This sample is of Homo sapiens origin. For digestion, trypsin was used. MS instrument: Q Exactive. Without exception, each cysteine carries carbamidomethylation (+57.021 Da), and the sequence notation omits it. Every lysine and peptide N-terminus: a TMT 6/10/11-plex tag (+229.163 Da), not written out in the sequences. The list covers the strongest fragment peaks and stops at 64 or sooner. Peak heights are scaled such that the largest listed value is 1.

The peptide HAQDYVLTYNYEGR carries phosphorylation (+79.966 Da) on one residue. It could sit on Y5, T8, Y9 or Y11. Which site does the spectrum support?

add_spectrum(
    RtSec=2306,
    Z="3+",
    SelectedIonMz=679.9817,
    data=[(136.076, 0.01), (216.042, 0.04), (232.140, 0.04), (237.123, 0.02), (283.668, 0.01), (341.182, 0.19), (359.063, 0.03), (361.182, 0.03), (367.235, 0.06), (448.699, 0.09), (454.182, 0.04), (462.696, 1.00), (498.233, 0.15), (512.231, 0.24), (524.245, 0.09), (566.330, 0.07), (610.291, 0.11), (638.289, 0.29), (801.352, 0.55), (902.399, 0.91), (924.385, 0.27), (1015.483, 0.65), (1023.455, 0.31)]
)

Y5 bears the modification, and the peptide is HAQDY[Phospho]VLTYNYEGR. Y5 accounts for b5(2+) at 462.696, y7 at 902.399 and y8 at 1015.483, which T8 cannot do. The assignment to Y5 agrees with b5(2+) at 462.696, y7 at 902.399 and y8 at 1015.483, while the assignment to Y9 does not. ion(s): b5(2+) at 462.696, y7 at 902.399 and y8 at 1015.483 | fits: Y5 | does not fit: Y11.

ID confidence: high
Peak assignments:
  232.14 y2
  361.18 y3
  524.25 y4
  638.29 y5
  801.35 y6
  902.40 y7
  1015.48 y8
  367.24 b1
  566.33 b3
  283.67 b3(2+)
  341.18 b4(2+)
  924.39 b5
  462.70 b5(2+)
  1023.46 b6
  512.23 b6(2+)
  454.18 b5-17(2+)
  610.29 b8-18(2+)
  359.06 int(DY[Phospho])
  136.08 Imm-Y
  216.04 Imm-Y(ph)